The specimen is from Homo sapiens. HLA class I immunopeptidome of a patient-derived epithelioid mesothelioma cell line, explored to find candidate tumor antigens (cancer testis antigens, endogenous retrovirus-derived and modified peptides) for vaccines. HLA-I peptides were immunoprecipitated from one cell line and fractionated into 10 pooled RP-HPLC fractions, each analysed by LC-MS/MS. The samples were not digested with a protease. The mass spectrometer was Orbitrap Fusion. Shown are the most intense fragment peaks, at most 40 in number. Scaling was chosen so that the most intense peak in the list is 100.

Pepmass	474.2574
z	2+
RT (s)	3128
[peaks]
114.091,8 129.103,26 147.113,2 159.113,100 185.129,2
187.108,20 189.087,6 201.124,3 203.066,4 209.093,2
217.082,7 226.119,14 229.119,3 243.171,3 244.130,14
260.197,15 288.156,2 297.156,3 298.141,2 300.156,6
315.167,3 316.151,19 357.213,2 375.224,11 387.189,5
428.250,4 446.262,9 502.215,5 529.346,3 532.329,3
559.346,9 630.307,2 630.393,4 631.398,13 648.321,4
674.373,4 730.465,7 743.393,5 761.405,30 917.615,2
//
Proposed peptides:
#1 SVSDLADKL 0.99
Molecular formula: C40H70N10O16 | Monoisotopic mass: 946.4971 Da | Precursor mass error: +3.3 ppm | Matched intensity: 73% | Bond coverage: 6 of 8 | Measured neutral mass: 946.500 Da
Assignments: 260.197: y2+; 375.224: y3+; 446.262: y4+; 559.346: y5+; 674.373: y6+; 761.405: y7+; 187.108: b2+; 114.091: y1-H2O+; 243.171: y2-NH3+; 357.213: y3-H2O+; 428.250: y4-H2O+; 743.393: y7-H2O+; 159.113: a2+; 185.129: internal LA; 201.124: internal DL-CO; 203.066: internal SD; 229.119: internal DL; 244.130: internal DK; 298.141: internal SDL-H2O; 300.156: internal DLA; 315.167: internal ADK; 316.151: internal SDL; 387.189: internal SDLA